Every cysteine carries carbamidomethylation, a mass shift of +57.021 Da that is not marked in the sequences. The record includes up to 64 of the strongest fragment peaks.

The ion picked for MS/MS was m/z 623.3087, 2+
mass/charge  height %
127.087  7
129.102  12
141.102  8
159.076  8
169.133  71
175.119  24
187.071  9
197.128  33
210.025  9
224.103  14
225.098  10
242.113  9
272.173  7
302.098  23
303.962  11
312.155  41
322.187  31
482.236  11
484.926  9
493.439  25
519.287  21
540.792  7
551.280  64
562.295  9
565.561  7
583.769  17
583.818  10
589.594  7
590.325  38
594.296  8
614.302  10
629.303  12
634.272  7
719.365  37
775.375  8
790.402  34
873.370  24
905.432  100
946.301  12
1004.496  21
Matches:
  GSPVDAEASGLSR (high, 99%)
Elemental formula: C50H84N16O21; Precursor mass error: +2.5 ppm; Cleavages seen: 8 of 12; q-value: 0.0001; Species: Mus musculus; Observed mass: 1244.603 Da; Residues the ladder does not order: G1-S2, S9-S12
Peak labels:
- 175.12: y1
- 519.29: y5
- 590.33: y6
- 719.37: y7
- 790.40: y8
- 905.43: y9
- 1004.50: y10
- 551.28: y11++
- 242.11: b3
- 224.10: b3-H2O
- 614.30: prec-H2O++
- 159.08: internal AS
- 169.13: internal PV-CO
- 187.07: internal DA
- 197.13: internal PV
- 312.16: internal PVD

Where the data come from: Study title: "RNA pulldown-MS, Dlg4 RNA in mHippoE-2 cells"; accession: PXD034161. Organism: Mus musculus. The sample: strain: mHippoE-2; material: hippocampal cell line lysate; extract: RNA pulldown, streptavidin-agarose, biotin elution. Cleavage enzyme: trypsin. Spectra were acquired on Q Exactive HF.